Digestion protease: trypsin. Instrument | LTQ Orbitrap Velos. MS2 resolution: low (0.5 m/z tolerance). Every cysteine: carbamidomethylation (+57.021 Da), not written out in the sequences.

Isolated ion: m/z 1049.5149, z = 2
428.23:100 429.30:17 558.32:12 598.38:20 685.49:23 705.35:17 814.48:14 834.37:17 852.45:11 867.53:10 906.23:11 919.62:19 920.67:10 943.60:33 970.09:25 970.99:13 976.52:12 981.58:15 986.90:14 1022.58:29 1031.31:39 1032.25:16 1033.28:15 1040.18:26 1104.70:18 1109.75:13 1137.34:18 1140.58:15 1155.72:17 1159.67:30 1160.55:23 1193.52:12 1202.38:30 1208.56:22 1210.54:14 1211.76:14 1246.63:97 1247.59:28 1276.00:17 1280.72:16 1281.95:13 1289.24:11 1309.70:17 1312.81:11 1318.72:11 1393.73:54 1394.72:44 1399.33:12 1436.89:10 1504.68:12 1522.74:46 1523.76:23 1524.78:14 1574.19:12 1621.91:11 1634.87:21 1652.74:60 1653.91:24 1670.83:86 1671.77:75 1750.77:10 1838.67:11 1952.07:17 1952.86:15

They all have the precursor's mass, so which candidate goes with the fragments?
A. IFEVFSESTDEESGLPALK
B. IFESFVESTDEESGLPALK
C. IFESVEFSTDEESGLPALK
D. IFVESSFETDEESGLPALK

C
Count the b and y ions that match: 14 for A, 15 for B, 18 for C and 13 for D.

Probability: 0.99
Annotation: 428.23 y4, 598.38 y6, 685.49 y7, 814.48 y8, 943.60 y9, 1159.67 y11, 1246.63 y12, 1393.73 y13, 1522.74 y14, 1621.91 y15, 919.62 y17^2, 705.35 b6, 852.45 b7, 1155.72 b10, 1670.83 b15, 1838.67 b17, 1952.07 b18, 1504.68 y14-H2O, 558.32 b5-H2O, 834.37 b7-H2O, 1022.58 b9-H2O, 1652.74 b15-H2O, 429.30 y4 13C, 1160.55 y11 13C, 1247.59 y12 13C, 1394.72 y13 13C, 1523.76 y14 13C, 1653.91 b15-H2O 13C, 1671.77 b15 13C